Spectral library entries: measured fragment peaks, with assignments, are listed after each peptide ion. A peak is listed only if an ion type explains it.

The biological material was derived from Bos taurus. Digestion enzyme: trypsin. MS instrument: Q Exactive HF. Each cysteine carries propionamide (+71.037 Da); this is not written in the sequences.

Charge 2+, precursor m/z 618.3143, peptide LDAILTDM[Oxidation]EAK
86.097 (100) immonium L/I; 129.102 (17) y1-H2O; 130.086 (12) y1-NH3; 147.113 (23) y1;
201.123 (19) a2; 229.118 (39) b2; 300.157 (47) b3; 413.234 (11) b4;
710.308 (15) y6; 759.391 (19) y7-CH4SO; 823.386 (32) y7
Confidence: 0.99

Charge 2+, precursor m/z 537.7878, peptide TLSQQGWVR
84.045 (15) immonium Q-NH3; 86.097 (94) immonium L/I; 101.071 (22) immonium Q; 175.119 (32) y1;
187.144 (100) a2; 215.139 (38) b2; 216.099 (12) SQ internal; 430.232 (14) b4;
517.289 (23) y4; 645.344 (18) y5; 773.403 (17) y6; 860.439 (46) y7
Confidence: 0.99

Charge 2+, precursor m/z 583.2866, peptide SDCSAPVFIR
86.097 (55) immonium L/I; 120.081 (19) immonium F; 175.072 (14) a2; 175.119 (27) y1;
203.066 (21) b2; 262.086 (9) CS internal; 288.202 (9) y2; 316.201 (9) y5++;
333.122 (9) CSA internal; 377.113 (12) b3; 435.268 (12) y3; 631.392 (100) y5;
702.428 (40) y6; 789.461 (50) y7; 963.502 (10) y8
Confidence: 0.99

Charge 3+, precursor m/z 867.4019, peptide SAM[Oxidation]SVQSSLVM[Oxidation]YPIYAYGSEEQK
183.149 (44) PI-CO internal; 211.144 (19) PI internal; 247.111 (10) VM[Oxidation] internal; 258.143 (8) y2-NH3;
275.171 (10) y2; 283.111 (19) M[Oxidation]Y-CO internal; 306.111 (10) b3; 311.105 (8) M[Oxidation]Y internal;
374.208 (17) YPI internal; 375.133 (16) b4-H2O; 386.205 (11) y3-H2O; 393.144 (8) b4;
445.244 (8) PIYA internal; 474.201 (30) b5-H2O; 492.211 (13) b5; 533.256 (8) y4;
602.260 (7) b6-H2O; 642.808 (16) y11++; 677.310 (59) y6; 707.302 (7) b7;
724.341 (8) y12++; 776.322 (7) b8-H2O; 794.333 (9) b8; 840.373 (62) y7;
889.407 (15) b9-H2O; 907.423 (12) b9; 911.410 (57) y8; 988.469 (8) b10-H2O;
1006.487 (12) b10; 1074.473 (85) y9; 1135.517 (7) b11-H2O; 1153.523 (15) b11;
1187.558 (18) y10; 1284.611 (100) y11; 1316.585 (11) b12; 1447.673 (21) y12;
1594.709 (7) y13
Confidence: 0.99

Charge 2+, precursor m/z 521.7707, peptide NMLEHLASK
84.045 (17) immonium E-H2O; 84.081 (25) immonium K-NH3; 86.097 (100) immonium L/I; 87.056 (16) a1;
102.055 (16) immonium E; 104.053 (26) immonium M; 110.071 (17) immonium H; 129.102 (39) y1-H2O;
130.086 (15) y1-NH3; 147.112 (26) y1; 218.095 (86) a2; 234.144 (20) y2;
246.090 (48) b2; 305.181 (15) y3; 359.175 (16) b3; 380.192 (19) LEH internal;
399.227 (13) y7++; 418.265 (16) y4; 464.749 (20) y8++; 513.257 (24) precursor-NH3++;
555.325 (23) y5; 666.350 (12) y6-H2O; 684.364 (39) y6; 797.449 (55) y7
Confidence: 0.99